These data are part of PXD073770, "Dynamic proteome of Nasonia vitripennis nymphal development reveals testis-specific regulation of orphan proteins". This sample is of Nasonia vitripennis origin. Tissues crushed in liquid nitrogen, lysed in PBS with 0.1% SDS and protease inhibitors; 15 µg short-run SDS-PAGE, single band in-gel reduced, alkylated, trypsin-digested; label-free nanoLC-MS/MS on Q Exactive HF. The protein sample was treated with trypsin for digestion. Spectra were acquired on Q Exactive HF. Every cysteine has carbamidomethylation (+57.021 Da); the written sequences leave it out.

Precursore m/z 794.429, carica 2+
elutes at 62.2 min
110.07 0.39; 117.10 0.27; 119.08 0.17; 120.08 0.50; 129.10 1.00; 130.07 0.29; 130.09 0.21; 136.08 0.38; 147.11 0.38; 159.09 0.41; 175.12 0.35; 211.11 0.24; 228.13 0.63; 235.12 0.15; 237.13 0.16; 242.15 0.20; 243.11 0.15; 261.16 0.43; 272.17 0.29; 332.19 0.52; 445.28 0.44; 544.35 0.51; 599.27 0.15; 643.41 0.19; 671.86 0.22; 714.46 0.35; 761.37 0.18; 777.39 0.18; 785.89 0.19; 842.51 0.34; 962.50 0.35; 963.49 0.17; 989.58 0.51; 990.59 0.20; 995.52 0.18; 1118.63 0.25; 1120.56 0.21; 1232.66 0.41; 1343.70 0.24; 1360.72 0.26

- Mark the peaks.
  147.11	y1 +K
261.16	y3 +GG
332.19	y4 +A
445.28	y5 +L
544.35	y6 +V
643.41	y7 +V
714.46	y8 +A
842.51	y9 +Q
989.58	y10 +F
1118.63	y11 +E
1232.66	y12 +N
1360.72	y13 +Q
228.13	b2 +VQ
599.27	b5 +QNE
129.10	y1-18
130.09	y1-17
1343.70	y13-17
671.86	y13-18^2+
211.11	b2-17
242.15	internal-LAG
243.11	internal-QN
120.08	F immonium

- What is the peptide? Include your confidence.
  * VQQNEFQAVVLAGGK | 99%

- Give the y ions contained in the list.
  y1, y3, y4, y5, y6, y7, y8, y9, y10, y11, y12 and y13.

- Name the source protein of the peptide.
  Translation initiation factor eIF2B subunit gamma (100117574, A0A7M6W5N7), residues 2 to 16.